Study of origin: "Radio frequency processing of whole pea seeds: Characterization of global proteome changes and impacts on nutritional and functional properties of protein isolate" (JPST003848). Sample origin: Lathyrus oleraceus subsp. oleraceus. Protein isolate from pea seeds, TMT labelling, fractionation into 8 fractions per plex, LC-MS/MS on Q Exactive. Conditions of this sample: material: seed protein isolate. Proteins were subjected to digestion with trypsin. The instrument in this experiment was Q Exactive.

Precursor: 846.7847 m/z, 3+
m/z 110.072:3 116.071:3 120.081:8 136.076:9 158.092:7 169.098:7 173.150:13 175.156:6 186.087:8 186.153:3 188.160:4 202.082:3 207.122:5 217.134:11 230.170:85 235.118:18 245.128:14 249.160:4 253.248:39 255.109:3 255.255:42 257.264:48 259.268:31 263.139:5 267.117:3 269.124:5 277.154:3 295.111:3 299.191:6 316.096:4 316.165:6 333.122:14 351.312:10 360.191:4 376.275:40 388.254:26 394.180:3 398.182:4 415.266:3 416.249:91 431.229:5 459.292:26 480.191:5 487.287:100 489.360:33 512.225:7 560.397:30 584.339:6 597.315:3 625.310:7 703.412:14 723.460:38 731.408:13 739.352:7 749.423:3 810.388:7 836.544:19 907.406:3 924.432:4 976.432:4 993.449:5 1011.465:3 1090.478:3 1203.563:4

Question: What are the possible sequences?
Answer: NAM[+15.9949]FVPHYNLNANSIIYALK[+229.1629] (99%)

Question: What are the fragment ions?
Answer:
m/z 110.072: immonium H
m/z 120.081: immonium F
m/z 136.076: immonium Y
m/z 158.092: a2
m/z 186.087: b2
m/z 230.170: whole tag
m/z 269.124: b3-CH4SO
m/z 316.096: b3-NH3
m/z 333.122: b3
m/z 376.275: y1
m/z 394.180: internal-M[+15.9949]FV
m/z 398.182: b7-H2O^2+
m/z 480.191: b4
m/z 489.360: y2
m/z 512.225: internal-PHYN
m/z 560.397: y3
m/z 625.310: internal-PHYNL
m/z 723.460: y4
m/z 739.352: internal-PHYNLN
m/z 836.544: y5
m/z 976.432: b8
m/z 1090.478: b9
m/z 1203.563: b10

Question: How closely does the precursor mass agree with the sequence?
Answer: Using the theoretical m/z of 846.7841, one obtains an error of +0.8 ppm.

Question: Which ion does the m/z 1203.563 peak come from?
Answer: m/z 1203.563 corresponds to b10, i.e. the first 10 residues (NAMFVPHYNL), charge 1+.